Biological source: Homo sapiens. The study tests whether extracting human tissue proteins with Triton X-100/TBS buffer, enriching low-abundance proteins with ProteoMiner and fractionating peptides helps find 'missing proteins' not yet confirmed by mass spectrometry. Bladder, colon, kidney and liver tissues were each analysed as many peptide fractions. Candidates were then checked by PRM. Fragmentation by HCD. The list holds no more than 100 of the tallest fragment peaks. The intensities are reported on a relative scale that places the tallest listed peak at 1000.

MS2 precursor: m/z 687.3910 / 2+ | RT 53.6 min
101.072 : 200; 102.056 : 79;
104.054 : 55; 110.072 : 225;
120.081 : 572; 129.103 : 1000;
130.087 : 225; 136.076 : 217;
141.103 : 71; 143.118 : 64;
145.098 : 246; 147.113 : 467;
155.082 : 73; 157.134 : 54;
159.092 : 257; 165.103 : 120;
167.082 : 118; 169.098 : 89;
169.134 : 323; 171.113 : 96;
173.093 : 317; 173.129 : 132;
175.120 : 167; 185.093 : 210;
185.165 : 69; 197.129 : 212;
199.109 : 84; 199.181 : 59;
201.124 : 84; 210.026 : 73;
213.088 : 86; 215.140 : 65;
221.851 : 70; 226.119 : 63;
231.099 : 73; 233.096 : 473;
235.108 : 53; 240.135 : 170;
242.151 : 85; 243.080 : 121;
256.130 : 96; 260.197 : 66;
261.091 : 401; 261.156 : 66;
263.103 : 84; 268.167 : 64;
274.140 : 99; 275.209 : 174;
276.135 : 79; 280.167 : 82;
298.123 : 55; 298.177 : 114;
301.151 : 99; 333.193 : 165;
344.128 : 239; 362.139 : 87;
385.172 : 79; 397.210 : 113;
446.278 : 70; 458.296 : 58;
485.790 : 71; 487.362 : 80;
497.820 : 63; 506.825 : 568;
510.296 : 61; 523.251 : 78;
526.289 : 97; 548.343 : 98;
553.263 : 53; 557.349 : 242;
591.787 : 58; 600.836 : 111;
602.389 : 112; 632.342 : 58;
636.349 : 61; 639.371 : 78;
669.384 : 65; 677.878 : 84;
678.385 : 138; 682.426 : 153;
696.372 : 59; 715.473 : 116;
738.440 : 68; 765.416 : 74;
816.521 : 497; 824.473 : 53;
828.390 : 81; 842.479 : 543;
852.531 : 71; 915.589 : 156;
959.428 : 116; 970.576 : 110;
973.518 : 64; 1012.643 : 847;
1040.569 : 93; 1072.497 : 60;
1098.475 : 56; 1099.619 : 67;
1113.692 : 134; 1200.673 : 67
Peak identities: y1 = 147.113; y2 = 275.209; y4 = 487.362; y5 = 602.389; y6 = 715.473; y7 = 816.521; y8 = 915.589; y8²⁺ = 458.296; y9 = 1012.643; y9²⁺ = 506.825; y10 = 1113.692; y10²⁺ = 557.349; b2 = 261.091; b3 = 362.139; y1-H2O = 129.103; y1-NH3 = 130.087; y9-H2O²⁺ = 497.820; y10-H2O²⁺ = 548.343; b2-H2O = 243.080; b3-H2O = 344.128; a1 = 102.056; a2 = 233.096; precursor-H2O²⁺ = 678.385; int TPV-H2O = 280.167; int TPV = 298.177; int PVTID = 526.289; int PVTIDL = 639.371; imm. M = 104.054
Ranking:
* EMTPVTIDLVKK (prob. 0.99)
Mods: none; Precursor mass error: +2.8 ppm; Explained intensity: 45%; Cleavages seen: 9 of 11; Protein match: PAX3- and PAX7-binding protein 1 (PAXBP1, Q9Y5B6); Measured neutral mass: 1372.767 Da